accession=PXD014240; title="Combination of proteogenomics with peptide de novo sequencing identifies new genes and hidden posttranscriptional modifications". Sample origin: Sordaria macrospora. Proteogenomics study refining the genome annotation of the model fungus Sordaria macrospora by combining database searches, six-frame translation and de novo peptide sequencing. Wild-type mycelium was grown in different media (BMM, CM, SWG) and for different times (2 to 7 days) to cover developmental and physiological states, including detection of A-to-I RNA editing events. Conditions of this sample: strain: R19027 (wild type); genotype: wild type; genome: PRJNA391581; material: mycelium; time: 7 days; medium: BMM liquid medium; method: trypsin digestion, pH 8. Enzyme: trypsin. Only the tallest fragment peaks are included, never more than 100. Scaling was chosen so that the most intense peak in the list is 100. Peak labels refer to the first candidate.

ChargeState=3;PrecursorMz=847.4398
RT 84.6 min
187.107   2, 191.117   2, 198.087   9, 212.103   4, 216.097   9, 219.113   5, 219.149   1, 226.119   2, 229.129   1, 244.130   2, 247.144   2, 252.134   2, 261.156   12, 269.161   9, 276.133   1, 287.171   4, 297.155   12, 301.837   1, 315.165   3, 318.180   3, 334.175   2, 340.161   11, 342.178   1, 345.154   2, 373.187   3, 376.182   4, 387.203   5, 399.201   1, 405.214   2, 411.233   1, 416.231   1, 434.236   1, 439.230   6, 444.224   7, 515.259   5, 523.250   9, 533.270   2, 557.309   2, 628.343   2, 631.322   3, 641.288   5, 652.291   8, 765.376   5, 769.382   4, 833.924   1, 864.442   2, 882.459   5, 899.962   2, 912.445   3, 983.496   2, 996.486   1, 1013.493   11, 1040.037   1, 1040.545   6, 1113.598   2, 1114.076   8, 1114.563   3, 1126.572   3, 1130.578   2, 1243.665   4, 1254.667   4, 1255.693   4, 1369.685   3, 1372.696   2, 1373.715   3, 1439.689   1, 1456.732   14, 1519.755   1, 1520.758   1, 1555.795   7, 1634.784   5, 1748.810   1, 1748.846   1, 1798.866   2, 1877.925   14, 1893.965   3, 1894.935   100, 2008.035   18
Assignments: 187.11 -> internal SV | 191.12 -> internal FA-28 | 198.09 -> b3-18 | 212.10 -> internal PN | 216.10 -> b3 | 219.11 -> internal FA | 219.15 -> internal VF-28 | 244.13 -> y2-17 | 247.14 -> internal VF | 261.16 -> y2 | 287.17 -> a4 | 297.16 -> b4-18 | 315.17 -> b4 | 318.18 -> internal VFA | 334.18 -> internal SVF | 340.16 -> internal PNQ | 342.18 -> internal NQV | 376.18 -> y3 | 405.21 -> internal ASVF | 439.23 -> internal PNQV | 444.22 -> b5-18 | 515.26 -> b6-18 | 523.25 -> y4 | 533.27 -> b6 | 628.34 -> b7-18 | 641.29 -> internal PNQVSD | 652.29 -> y5 | 765.38 -> y6 | 833.92 -> y14-17^2 | 912.45 -> y7 | 1013.49 -> y8 | 1040.04 -> y18^2 | 1126.57 -> y9 | 1254.67 -> y10 | 1369.69 -> y11 | 1439.69 -> y12-17 | 1456.73 -> y12 | 1555.80 -> y13 | 1877.93 -> y16-17 | 1894.94 -> y16 | 2008.04 -> y17
What it could be:
- GASVFAIPNQVSDKITFLEFDNK (99%)
Modified residues: none
Formula: C116H178N28O36
Precursor mass error: +0.7 ppm
Matched intensity: 76%
Bonds covered: 17 of 22
Protein match: Xaa-Pro aminopeptidase (SMACR_04549, A0A8S8ZHE1)
Protein positions: 170-192